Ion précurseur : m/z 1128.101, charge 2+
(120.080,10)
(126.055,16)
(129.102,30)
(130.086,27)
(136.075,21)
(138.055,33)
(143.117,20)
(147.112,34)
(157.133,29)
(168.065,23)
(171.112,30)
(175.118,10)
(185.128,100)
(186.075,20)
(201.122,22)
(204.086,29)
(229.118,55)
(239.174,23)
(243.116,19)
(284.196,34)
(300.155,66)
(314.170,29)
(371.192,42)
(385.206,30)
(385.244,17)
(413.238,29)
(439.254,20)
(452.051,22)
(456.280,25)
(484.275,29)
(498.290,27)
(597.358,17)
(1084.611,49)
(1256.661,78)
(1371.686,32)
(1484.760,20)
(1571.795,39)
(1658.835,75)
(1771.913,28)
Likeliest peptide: LAVEALSSLDGDLTGRYYALK 0.99
PTMs: none | Elemental formula: C101H163N25O33 | Monoisotopic mass: 2254.1845 Da | Share of listed intensity explained: 78% | Cleavages seen: 11 of 20 | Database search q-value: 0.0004 | From protein: Creatine kinase B-type (CKB, A0A9L0S9S1) | Position in protein: 239-259 | Taxon: Equus caballus | Measured neutral mass: 2254.187 Da
Peak assignments:
185.13: b2
1256.66: y11
1658.84: y15
300.16: int. AVE
229.12: int. VE
1084.61: y9
371.19: int. AVEA
1571.80: y14
284.20: b3
147.11: y1
1371.69: y12
129.10: y1-H2O
171.11: int. AV
157.13: a2
484.28: b5
413.24: b4
314.17: int. EAL
1771.91: y16
130.09: y1-NH3
456.28: a5
201.12: int. LS
136.08: immonium Y
1484.76: y13
143.12: int. AV-CO
385.24: a4
597.36: b6

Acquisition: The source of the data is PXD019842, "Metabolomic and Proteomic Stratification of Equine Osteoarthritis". Sample origin: Equus caballus. Experimental condition: material: synovial fluid; extract: ProteoMiner depleted. Digestion: trypsin. Instrument = Q Exactive.